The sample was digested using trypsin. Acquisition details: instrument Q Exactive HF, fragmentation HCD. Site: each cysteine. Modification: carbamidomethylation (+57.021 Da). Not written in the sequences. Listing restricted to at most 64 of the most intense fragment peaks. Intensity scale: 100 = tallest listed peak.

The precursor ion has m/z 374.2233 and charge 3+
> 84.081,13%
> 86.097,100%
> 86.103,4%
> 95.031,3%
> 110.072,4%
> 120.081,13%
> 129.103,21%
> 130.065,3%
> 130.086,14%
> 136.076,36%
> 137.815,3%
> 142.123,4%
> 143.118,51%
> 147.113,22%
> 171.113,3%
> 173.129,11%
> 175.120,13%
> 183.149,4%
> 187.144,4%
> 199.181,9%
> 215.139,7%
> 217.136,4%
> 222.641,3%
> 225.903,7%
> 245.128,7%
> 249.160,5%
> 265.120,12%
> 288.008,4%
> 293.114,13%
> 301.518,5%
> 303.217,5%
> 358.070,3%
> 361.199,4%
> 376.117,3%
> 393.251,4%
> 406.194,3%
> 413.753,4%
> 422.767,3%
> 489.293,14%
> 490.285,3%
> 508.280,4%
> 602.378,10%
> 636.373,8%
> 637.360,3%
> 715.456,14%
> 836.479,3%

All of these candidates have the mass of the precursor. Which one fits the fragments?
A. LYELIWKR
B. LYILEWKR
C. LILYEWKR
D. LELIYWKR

Select A (LYELIWKR). Matching the b and y ions to the spectrum gives 6 for A, 3 for B, 3 for C and 3 for D.

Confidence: confident, 98%
Interpreted peaks:
* 84.08 = Imm-K-NH3
* 86.10 = Imm-L/I
* 136.08 = Imm-Y
* 175.12 = y1
* 249.16 = a2
* 265.12 = internal YE-CO
* 293.11 = internal YE
* 303.22 = y2
* 406.19 = b3
* 413.75 = y6-H2O++
* 489.29 = y3
* 602.38 = y4
* 715.46 = y5